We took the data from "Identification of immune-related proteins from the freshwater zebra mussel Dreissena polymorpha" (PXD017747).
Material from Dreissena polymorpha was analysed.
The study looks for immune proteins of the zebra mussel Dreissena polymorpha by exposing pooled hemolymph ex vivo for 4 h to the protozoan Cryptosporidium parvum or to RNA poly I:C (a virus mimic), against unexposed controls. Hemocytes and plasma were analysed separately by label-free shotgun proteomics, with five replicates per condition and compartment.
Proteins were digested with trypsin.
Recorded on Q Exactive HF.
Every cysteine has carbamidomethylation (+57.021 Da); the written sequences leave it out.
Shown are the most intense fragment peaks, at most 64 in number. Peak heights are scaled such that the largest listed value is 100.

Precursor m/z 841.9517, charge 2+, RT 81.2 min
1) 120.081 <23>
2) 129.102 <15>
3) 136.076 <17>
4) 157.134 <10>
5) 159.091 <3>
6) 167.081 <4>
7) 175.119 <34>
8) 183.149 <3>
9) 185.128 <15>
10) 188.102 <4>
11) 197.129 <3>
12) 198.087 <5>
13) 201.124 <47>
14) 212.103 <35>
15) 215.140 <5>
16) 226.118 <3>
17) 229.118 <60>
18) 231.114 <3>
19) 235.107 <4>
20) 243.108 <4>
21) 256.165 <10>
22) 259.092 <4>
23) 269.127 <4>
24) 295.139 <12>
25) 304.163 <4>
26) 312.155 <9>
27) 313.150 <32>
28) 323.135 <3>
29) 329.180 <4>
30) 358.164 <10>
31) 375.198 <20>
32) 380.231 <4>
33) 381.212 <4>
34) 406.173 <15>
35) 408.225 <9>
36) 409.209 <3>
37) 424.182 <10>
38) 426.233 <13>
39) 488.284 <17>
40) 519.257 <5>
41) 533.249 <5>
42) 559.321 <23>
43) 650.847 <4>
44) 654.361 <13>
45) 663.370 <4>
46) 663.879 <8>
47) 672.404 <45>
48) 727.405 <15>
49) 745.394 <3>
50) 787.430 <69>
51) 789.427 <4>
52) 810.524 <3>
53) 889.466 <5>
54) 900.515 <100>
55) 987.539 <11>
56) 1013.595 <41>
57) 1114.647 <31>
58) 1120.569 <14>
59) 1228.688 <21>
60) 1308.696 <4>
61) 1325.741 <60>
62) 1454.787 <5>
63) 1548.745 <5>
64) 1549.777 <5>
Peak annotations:
* 900.515 = y8+
* 787.430 = y7+
* 1325.741 = y12+
* 229.118 = b2+
* 201.124 = a2+
* 672.404 = y6+
* 1013.595 = y9+
* 212.103 = int(PN)
* 175.119 = y1+
* 313.150 = int(PNT)
* 1114.647 = y10+
* 559.321 = y5+
* 1228.688 = y11+
* 375.198 = y3+
* 488.284 = y4+
* 185.128 = int(LA)
* 426.233 = int(PNTL)
* 295.139 = int(PNT-H2O)
* 157.134 = int(LA-CO)
* 256.165 = int(ALA)
* 358.164 = b3+
* 1454.787 = y13+
* 215.140 = int(TL)
* 304.163 = y2+
* 1308.696 = b12+
* 329.180 = int(NTL)
* 663.370 = y12++
* 259.092 = int(EE)
* 197.129 = int(TL-H2O)
Assignment: VEEPNTLIDLALAER [confident]
PTMs: none
Elemental formula: C73H123N19O26
Theoretical neutral mass: 1681.8887 Da
Bond coverage: 13 of 14
Protein match: beta-N-acetylhexosaminidase (DPMN_001001, A0A9D4MGY9)
Residues: 819-833
Species: Dreissena polymorpha